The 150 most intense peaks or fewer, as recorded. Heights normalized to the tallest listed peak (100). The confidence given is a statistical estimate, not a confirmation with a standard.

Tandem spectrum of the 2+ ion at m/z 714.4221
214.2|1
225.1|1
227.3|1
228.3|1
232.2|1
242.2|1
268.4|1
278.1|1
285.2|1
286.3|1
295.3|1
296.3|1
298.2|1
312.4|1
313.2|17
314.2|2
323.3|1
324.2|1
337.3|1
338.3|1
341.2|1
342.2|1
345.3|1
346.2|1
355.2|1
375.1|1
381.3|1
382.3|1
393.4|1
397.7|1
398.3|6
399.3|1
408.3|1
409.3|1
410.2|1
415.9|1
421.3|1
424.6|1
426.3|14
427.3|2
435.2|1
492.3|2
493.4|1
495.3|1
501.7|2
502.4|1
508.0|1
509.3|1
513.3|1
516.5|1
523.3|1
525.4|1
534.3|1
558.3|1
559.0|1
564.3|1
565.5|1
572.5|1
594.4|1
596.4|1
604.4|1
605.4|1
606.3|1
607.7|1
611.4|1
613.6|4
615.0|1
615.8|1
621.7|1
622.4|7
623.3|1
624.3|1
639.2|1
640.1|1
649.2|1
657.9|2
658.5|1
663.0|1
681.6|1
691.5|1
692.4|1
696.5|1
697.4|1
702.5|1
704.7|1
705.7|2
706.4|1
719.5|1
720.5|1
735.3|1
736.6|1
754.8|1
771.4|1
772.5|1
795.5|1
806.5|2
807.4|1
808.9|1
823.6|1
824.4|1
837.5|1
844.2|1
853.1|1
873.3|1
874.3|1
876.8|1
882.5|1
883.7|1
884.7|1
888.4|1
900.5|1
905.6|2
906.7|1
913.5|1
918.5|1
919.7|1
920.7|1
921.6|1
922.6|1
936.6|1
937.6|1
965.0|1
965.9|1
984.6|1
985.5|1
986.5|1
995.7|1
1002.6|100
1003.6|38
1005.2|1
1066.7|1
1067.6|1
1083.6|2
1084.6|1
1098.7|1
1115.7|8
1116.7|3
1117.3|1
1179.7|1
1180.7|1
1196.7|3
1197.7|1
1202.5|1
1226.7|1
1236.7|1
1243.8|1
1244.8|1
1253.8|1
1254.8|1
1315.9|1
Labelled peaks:
b3 313.2
a4 398.3
b4 426.3
b4 M+1 427.3
y4 492.3
y4 M+1 493.4
y11-H2O++ 613.6
b6 622.4
b6 M+1 623.3
y9 1002.6
y9 M+1 1003.6
y10 1115.7
y10 M+1 1116.7
b11 1196.7
b11 M+1 1197.7
Assignment: IAQIPVSNLFLGR (99%)
Mods: none; Molecular formula: C66H110N18O17; Mass error: +0.0 ppm; Bonds covered: 5 of 12; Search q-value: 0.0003; Order not fixed by the main ion series: I1-Q3, P5-V6, S7-L9, F10-L11, G12-R13

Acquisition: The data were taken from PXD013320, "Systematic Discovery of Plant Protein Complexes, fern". Sample organism: Ceratopteris richardii. The sample: run type: fraction series; material: frond extract; extract: native extract, size exclusion chromatography. The proteins had been digested by trypsin. The instrument was Orbitrap Fusion. Fragments were measured at unit resolution, so match them within 0.5 m/z.